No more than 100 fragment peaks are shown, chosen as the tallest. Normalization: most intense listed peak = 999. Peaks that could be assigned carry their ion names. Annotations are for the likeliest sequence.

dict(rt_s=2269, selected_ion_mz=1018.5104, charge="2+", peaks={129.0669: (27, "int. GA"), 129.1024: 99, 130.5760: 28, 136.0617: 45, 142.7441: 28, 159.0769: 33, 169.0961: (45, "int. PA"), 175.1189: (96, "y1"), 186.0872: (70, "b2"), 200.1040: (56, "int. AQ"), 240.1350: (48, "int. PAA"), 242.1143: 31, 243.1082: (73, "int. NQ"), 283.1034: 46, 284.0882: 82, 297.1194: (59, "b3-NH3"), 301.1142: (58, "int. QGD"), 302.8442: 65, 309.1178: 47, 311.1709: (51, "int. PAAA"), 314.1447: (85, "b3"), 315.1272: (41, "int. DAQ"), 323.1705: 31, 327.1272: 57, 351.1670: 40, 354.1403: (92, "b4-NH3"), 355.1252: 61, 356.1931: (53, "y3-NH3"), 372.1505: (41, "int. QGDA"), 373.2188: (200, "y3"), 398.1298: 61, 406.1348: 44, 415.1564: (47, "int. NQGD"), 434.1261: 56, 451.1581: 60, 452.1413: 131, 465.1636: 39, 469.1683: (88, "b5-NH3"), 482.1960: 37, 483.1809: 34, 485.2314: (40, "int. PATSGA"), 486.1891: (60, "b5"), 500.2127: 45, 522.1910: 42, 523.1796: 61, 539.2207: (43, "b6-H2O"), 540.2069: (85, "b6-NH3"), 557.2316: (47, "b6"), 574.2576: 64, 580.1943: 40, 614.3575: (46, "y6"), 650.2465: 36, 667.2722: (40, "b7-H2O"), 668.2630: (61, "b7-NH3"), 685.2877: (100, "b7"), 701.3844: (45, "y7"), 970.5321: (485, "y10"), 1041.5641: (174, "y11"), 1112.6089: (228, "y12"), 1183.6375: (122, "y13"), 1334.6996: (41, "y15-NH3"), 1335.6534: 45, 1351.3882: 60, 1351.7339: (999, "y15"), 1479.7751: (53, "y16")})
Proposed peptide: ANQGDAQPAAAAPATSGALPTR
Probability correct: 0.99
Alternatives: none found
Elemental formula: C84H138N28O31; Calculated monoisotopic mass: 2035.0083 Da; Error: -1.0 ppm; Intensity explained: 72%; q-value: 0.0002; Protein match: Uncharacterized protein (CNMCM8927_000543, A0AAN5YJF4); Location: 172-193; Order not shown by the fragments: A1-N2, G4-D5, P8-A9, P13-T15, G17-L19, P20-T21

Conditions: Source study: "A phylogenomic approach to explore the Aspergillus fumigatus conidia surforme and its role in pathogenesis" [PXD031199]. The sample: material: conidial surface peptides (trypsin shaving); medium: potato dextrose agar. Proteolysis: trypsin. For these measurements the instrument was Q Exactive HF.